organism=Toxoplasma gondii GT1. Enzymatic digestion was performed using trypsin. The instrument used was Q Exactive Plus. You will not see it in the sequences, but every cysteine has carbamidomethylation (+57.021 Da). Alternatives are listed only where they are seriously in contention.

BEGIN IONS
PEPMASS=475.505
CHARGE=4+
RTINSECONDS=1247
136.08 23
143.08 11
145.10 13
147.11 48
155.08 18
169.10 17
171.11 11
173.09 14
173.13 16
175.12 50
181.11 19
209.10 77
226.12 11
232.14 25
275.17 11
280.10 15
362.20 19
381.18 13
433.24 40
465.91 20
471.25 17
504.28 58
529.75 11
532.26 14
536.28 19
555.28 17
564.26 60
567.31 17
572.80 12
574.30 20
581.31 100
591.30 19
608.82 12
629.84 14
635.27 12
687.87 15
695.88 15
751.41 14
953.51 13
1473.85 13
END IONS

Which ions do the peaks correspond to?
mz,ion
147.11,y1 +K
275.17,y3 +GA
362.20,y4 +S
433.24,y5 +A
504.28,y6 +A
695.88,y14^2+
209.10,b2 +HA
381.18,b4 +TA
581.31,b11^2+
629.84,b12^2+ +P
465.91,b13^3+ +H
173.09,y4-17^2+
751.41,y15-17^2+
572.80,b11-17^2+
181.11,a2
471.25,p-17^4+

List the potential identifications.
HATAQQTGRPLPHAASGAK 99%

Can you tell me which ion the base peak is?
Assignment for m/z 581.31: b11^2+, i.e. the first 11 residues (HATAQQTGRPL), charge 2+.

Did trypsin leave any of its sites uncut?
The peptide contains none.